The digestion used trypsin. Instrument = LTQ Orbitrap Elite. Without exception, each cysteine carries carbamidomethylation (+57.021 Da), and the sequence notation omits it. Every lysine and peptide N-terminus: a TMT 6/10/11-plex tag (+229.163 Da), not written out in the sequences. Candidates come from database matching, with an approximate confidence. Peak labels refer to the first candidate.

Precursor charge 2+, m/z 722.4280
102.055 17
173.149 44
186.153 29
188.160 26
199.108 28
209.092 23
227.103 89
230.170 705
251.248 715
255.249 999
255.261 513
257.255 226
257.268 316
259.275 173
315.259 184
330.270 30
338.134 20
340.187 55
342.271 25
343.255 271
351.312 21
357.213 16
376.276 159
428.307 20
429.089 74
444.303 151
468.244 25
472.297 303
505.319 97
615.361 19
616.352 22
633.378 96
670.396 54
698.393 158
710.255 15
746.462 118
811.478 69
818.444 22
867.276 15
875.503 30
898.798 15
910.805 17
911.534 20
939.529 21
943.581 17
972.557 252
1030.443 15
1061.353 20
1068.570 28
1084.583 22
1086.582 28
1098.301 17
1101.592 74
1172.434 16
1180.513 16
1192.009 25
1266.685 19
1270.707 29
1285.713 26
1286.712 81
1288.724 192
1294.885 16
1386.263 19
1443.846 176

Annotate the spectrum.
y1 (376.276); y2 (505.319); y3 (633.378); y4 (746.462); y5 (875.503); y6 (972.557); y7 (1101.592); b1 (343.255); b2 (472.297); b4 (698.393); b5 (811.478); b6 (939.529); b7 (1068.570); y3-H2O (615.361); y3-NH3 (616.352); a1 (315.259); a2 (444.303); a4 (670.396); a6 (911.534); precursor (1443.846); int PEL (340.187); int PELQ (468.244); imm. E (102.055); whole tag (230.170)

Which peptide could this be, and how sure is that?
  LEPELQEK	99%